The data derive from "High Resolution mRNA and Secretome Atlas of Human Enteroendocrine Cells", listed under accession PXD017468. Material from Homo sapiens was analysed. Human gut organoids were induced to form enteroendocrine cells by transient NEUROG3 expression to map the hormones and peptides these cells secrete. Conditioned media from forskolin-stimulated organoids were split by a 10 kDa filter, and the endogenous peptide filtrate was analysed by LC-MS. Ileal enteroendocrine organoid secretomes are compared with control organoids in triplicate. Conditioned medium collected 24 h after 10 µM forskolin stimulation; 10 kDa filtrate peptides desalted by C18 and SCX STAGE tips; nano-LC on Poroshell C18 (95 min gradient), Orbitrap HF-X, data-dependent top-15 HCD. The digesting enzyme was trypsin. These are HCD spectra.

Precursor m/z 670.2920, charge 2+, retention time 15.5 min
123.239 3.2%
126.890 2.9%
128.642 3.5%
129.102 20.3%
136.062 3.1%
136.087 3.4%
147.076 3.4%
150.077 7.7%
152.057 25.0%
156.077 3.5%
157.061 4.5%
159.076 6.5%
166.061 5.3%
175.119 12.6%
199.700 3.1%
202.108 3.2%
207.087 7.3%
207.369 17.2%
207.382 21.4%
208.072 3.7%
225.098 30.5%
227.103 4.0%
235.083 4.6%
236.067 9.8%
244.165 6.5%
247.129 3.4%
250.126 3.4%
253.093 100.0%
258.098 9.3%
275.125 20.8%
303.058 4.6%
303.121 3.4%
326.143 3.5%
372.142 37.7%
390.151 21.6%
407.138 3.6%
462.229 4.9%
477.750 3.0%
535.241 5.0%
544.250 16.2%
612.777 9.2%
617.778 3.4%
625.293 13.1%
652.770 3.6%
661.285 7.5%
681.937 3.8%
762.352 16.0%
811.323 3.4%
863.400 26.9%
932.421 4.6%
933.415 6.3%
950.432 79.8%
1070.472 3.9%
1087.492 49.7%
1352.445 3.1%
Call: DHHSTHYRASE
ID confidence: high
Modified residues: none
Molecular formula: C55H78N20O20
Monoisotopic mass: 1338.5701 Da
Precursor error: -0.5 ppm
Bonds covered: 7 of 10
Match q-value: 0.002
Taxon: Homo sapiens
Termini: one end was not made by the enzyme
Fragment assignments: 159.076: internal-AS, 225.098: a(2), 235.083: b(2)-H2O, 247.129: internal-HH-CO, 253.093: b(2), 275.125: internal-HH, 326.143: internal-HST, 372.142: b(3)-H2O, 390.151: b(3), 462.229: y(4), 535.241: y(9)-H2O²⁺, 544.250: y(9)²⁺, 612.777: y(10)²⁺, 625.293: y(5), 661.285: precursor-H2O²⁺, 762.352: y(6), 863.400: y(7), 932.421: y(8)-H2O, 950.432: y(8), 1070.472: y(9)-NH3, 1087.492: y(9)